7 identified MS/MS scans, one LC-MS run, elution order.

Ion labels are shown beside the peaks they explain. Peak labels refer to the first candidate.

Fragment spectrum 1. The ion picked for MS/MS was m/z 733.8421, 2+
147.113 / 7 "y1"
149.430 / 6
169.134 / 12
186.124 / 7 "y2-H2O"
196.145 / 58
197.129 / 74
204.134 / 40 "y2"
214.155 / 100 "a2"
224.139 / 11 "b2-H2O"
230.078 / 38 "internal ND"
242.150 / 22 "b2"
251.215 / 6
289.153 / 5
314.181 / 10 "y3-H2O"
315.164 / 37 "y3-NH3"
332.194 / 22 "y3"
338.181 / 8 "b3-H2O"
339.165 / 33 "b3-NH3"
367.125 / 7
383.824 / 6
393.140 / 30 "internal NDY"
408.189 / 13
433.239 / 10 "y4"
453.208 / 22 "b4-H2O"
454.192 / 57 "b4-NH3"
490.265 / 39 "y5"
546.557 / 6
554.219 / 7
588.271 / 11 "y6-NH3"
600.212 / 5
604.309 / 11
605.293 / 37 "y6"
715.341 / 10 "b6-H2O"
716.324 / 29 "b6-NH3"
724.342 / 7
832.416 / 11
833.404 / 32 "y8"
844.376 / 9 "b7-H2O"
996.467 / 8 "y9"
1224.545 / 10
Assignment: QINDYVEN(+0.98)GTQGK
P(correct): 99%
Also possible: none close

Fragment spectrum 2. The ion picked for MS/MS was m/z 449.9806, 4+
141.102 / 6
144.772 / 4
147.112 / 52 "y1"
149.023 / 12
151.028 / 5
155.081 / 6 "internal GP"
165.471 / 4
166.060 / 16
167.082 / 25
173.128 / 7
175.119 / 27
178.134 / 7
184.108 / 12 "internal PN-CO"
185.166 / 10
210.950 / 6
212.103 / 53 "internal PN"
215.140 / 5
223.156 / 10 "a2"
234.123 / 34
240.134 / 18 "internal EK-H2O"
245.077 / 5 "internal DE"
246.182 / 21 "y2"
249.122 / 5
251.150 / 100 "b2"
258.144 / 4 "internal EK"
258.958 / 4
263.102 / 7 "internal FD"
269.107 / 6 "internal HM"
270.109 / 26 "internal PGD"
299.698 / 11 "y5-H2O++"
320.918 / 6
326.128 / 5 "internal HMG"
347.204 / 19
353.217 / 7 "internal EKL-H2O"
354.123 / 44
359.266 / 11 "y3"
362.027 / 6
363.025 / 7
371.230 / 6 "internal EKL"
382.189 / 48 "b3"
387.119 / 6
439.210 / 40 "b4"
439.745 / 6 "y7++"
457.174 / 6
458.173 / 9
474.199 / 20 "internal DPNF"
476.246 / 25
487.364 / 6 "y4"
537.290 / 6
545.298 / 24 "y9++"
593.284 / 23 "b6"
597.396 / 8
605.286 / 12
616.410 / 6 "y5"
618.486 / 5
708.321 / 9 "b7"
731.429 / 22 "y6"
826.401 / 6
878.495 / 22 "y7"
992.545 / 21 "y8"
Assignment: LHMGPGDPNFDEKLVK
P(correct): 99%
Also possible: none close

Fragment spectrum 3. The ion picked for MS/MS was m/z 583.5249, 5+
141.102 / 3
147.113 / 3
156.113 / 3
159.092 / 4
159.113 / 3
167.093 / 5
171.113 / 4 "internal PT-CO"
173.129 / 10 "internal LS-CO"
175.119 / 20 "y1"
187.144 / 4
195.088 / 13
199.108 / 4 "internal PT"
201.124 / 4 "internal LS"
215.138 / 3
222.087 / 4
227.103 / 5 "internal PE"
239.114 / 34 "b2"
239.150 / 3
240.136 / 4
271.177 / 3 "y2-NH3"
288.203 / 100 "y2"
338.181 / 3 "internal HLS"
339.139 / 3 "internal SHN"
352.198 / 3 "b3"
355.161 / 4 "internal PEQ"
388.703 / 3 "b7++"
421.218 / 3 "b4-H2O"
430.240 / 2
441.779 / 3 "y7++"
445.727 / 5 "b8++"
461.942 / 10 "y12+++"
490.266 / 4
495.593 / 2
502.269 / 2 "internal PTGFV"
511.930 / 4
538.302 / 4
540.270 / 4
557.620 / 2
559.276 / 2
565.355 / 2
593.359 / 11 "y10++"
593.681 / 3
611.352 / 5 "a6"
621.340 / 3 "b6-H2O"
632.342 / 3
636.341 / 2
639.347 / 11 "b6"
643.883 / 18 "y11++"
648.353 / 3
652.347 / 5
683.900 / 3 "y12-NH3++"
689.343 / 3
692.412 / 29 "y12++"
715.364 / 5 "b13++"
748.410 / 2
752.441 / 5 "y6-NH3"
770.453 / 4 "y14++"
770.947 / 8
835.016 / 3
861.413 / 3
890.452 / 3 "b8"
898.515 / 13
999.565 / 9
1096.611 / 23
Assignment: THLSLSHNPEQKGVPTGFVLPIRDIR with an M+2 precursor
P(correct): 99%
Also possible: none close

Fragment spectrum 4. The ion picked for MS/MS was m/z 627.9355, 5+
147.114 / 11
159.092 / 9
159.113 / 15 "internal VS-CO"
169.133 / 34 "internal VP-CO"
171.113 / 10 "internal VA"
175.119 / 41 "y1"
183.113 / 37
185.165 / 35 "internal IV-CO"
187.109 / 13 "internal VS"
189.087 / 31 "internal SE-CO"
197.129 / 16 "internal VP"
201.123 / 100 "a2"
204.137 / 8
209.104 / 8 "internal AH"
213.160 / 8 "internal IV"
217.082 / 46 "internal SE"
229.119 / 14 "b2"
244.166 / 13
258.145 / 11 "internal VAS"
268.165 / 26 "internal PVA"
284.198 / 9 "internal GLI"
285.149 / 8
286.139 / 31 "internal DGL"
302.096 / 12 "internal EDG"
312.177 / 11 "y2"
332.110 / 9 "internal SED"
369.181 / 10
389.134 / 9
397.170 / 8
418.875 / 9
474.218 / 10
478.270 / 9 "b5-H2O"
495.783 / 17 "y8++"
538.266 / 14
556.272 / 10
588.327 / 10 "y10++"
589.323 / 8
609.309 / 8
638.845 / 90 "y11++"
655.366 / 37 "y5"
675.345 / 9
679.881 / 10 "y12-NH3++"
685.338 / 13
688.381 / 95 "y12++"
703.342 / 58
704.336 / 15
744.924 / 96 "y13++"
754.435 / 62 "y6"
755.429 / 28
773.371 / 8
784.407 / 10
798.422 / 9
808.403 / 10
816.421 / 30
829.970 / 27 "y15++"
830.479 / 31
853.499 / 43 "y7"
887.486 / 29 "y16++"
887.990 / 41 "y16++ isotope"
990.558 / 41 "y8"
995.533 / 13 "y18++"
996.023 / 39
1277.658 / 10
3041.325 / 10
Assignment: EVPVASGSGFIVSEDGLIVTNAHVVTNKHR with an M+3 precursor
P(correct): 90%
Also possible: none close

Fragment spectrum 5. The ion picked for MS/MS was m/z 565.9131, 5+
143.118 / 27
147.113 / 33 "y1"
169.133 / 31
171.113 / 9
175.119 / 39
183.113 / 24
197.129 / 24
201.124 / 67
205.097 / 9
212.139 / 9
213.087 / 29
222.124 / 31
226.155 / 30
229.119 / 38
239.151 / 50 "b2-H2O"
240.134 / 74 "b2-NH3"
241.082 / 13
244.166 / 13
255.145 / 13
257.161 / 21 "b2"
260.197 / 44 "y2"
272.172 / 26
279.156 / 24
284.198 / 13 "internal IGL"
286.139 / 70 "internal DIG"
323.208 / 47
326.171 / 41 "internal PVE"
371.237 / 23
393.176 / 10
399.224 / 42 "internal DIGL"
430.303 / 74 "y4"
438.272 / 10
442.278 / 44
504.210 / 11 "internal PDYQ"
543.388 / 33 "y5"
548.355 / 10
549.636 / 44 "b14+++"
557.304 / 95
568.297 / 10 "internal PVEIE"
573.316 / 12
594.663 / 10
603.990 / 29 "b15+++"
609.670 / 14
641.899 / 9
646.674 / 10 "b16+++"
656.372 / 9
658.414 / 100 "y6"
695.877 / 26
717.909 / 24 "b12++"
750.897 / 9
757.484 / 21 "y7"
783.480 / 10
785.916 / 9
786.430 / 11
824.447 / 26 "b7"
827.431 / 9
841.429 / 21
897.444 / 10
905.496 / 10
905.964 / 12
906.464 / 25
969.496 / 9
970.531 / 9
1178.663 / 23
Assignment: KQPVEIEKVVFHPDYQEVDIGLIK with an M+2 precursor
P(correct): 99%
Also possible: none close

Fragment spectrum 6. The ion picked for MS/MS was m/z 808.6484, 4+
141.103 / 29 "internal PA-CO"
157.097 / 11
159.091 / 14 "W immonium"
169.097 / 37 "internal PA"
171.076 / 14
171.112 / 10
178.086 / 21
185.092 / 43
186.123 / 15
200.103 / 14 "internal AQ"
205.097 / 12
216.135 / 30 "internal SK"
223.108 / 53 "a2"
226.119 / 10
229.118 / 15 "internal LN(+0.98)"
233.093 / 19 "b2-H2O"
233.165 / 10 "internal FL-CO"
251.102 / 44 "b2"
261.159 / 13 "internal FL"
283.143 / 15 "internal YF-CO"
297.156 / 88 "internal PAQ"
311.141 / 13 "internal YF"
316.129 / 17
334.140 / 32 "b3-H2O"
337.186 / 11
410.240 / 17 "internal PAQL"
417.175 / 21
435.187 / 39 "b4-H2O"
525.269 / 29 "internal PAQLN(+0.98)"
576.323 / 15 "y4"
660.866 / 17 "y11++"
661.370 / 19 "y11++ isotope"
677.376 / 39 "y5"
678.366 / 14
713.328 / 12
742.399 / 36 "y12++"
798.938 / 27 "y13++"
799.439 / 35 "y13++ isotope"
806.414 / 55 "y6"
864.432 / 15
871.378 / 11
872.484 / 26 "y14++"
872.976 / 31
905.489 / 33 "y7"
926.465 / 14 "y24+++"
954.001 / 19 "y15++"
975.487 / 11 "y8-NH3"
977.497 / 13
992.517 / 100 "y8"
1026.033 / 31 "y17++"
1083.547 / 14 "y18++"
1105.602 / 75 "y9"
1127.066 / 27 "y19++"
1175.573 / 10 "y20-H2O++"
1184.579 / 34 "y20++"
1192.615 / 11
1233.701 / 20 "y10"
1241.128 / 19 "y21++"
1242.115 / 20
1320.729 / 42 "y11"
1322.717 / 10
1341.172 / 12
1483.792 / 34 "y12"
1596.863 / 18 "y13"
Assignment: YSTTPAQLN(+0.98)SDGSYFLYSKLSVETSRWK with an M+2 precursor
P(correct): 90%
Also possible: none close

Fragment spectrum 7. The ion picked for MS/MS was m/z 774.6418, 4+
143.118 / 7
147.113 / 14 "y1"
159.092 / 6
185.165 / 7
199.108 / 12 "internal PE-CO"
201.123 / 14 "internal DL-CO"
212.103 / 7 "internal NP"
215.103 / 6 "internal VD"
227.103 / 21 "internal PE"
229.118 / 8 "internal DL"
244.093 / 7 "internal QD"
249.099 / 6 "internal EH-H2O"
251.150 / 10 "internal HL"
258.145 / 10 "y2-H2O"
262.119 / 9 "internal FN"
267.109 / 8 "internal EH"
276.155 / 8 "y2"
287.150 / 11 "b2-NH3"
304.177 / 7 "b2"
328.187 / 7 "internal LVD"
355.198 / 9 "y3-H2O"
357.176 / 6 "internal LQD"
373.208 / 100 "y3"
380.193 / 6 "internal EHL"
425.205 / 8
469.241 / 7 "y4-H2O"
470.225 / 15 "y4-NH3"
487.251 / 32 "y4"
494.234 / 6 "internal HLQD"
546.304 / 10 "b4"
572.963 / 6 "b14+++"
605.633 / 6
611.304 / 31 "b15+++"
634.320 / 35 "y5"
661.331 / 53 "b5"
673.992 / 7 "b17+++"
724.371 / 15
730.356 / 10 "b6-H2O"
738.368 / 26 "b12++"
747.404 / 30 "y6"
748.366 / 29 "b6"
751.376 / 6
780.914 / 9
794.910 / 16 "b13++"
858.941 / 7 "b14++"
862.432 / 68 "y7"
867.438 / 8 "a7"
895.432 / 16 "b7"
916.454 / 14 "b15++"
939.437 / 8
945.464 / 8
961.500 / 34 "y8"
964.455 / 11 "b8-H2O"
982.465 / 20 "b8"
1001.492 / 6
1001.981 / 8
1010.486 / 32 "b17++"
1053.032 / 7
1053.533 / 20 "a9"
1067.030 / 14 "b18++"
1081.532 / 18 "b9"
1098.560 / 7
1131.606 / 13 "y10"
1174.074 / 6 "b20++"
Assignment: FRIEDSFSVKEHLQDMGLVDLFNPEK with an M+2 precursor
P(correct): 99%
Also possible: none close

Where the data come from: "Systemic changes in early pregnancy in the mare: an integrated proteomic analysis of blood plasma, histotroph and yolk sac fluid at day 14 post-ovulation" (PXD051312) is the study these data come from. Organism(s): Equus caballus. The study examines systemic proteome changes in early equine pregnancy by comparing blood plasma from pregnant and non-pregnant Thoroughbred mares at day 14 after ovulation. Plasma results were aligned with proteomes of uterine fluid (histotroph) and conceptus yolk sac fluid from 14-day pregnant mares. Digest: trypsin. Fragmented using HCD.